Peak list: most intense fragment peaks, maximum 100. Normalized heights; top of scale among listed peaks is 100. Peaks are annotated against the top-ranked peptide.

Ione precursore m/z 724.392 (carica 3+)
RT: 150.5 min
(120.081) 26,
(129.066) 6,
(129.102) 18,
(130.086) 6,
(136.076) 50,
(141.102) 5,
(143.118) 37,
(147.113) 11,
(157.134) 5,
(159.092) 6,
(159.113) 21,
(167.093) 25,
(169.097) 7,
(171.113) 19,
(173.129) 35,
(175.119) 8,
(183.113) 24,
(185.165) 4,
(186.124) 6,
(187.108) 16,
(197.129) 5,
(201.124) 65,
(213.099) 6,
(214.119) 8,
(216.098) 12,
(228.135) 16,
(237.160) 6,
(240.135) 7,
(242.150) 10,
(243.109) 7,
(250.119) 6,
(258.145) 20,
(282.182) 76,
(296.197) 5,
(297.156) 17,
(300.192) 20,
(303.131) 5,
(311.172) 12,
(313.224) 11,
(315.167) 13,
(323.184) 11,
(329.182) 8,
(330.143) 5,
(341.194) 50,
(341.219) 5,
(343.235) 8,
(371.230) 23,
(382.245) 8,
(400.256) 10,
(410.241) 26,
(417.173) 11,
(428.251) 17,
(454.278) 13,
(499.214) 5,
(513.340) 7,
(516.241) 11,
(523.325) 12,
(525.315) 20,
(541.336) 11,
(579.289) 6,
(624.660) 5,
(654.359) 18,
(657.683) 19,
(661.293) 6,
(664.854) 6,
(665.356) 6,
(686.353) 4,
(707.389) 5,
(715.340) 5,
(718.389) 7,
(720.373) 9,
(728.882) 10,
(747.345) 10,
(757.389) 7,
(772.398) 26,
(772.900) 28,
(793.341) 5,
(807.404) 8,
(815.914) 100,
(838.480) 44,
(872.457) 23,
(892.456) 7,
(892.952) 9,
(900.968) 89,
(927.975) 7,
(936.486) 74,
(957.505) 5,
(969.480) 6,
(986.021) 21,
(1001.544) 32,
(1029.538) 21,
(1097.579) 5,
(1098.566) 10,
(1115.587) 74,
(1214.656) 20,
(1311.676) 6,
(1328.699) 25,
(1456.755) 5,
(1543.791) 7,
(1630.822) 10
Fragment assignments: 147.113 y1 | 341.194 y2 | 454.278 y3 | 525.315 y4 | 654.359 y5 | 838.480 y7 | 1001.544 y8 | 1115.587 y9 | 1214.656 y10 | 1328.699 y11 | 664.854 y11++ | 1456.755 y12 | 728.882 y12++ | 1543.791 y13 | 772.398 y13++ | 1630.822 y14 | 815.914 y14++ | 872.457 y15++ | 900.968 y16++ | 936.486 y17++ | 624.660 y17+++ | 986.021 y18++ | 657.683 y18+++ | 1029.538 y19++ | 201.124 b2 | 300.192 b3 | 371.230 b4 | 428.251 b5 | 541.336 b6 | 957.505 b10 | 129.102 y1-H2O | 130.086 y1-NH3 | 323.184 y2-H2O | 707.389 y6-H2O | 1097.579 y9-H2O | 1098.566 y9-NH3 | 1311.676 y11-NH3 | 720.373 y12-NH3++ | 807.404 y14-NH3++ | 892.456 y16-NH3++ | 927.975 y17-NH3++ | 183.113 b2-H2O | 282.182 b3-H2O | 410.241 b5-H2O | 523.325 b6-H2O | 173.129 a2 | 343.235 a4 | 400.256 a5 | 513.340 a6 | 718.389 p-H2O+++ | 129.066 internal AG | 143.118 internal VA-CO | 159.113 internal SV-CO | 169.097 internal SV-H2O | 171.113 internal VA | 186.124 internal NV-CO | 187.108 internal SV | 214.119 internal NV | 216.098 internal SQ | 228.135 internal VAG | 240.135 internal SVA-H2O | 242.150 internal AGI | 243.109 internal QN | 258.145 internal SVA | 303.131 internal SSQ | 315.167 internal SVAG | 329.182 internal AGIS | 330.143 internal SQN | 341.219 internal VAGI | 417.173 internal SSQN | 136.076 Y immonium | 665.356 y11++ M+1 | 772.900 y13++ M+1 | 892.952 y16-NH3++ M+1
Leading candidate: ISVAGISSQNVNYIAEAIH[Carbamidomethyl]K
Reliability: 90%
Could also be: none close
Modifications: carbamidomethylation on H19; Monoisotopic mass: 2170.1382 Da; Matched intensity: 87%; Backbone bonds with an ion: 18 of 19; Protein's organism: Bombyx mori

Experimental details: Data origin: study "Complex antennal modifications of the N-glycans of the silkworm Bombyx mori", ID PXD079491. Sample source (organism): Bombyx mori. Sample details: extract: HILIC glycopeptide enrichment, trypsin in-solution digest. Proteins were subjected to digestion with trypsin. MS2 spectra: HCD, acquired on Q Exactive HF.